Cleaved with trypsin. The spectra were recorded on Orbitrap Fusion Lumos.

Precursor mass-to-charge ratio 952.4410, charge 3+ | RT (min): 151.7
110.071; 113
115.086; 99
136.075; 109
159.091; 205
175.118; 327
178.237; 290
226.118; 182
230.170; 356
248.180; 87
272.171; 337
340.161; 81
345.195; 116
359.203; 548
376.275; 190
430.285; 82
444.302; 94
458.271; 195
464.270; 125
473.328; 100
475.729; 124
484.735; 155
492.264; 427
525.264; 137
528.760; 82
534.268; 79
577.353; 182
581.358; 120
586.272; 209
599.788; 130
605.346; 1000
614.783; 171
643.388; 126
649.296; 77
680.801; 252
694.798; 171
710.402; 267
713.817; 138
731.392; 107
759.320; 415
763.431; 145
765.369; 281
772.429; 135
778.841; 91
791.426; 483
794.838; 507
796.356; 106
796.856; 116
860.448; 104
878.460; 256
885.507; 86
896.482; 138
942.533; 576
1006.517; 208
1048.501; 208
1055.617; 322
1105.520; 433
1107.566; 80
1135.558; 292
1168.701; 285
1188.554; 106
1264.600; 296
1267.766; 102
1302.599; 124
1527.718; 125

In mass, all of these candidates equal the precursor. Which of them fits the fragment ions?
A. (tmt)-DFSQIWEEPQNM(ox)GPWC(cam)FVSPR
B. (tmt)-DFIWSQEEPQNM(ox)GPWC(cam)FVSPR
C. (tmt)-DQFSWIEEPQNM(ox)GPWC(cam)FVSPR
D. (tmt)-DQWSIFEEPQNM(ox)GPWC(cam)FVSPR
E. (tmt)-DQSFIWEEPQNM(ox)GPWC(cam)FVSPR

Answer: B
Matches (b and y ions) = 14 for A, 16 for B, 13 for C, 13 for D and 13 for E.

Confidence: 98%
Annotation: 605.346: b3, 359.203: y3, 791.426: b4, 1105.520: y9, 492.264: b2, 230.170: tag ion, 272.171: y2, 175.118: y1, 1264.600: b8, 1135.558: b7, 765.369: y6, 878.460: b5, 1048.501: y8, 1006.517: b6, 159.091: imm W, 458.271: y4, 226.118: int(PQ), 577.353: a3, 763.431: a4, 464.270: a2, 1527.718: y13-CH4SO, 1302.599: y11-CH4SO, 345.195: b1, 796.856: y13++ isotope, 796.356: y13++, 1188.554: y10-CH4SO, 860.448: b5-H2O, 340.161: int(PQN), 1107.566: a7, 534.268: int(FIWS)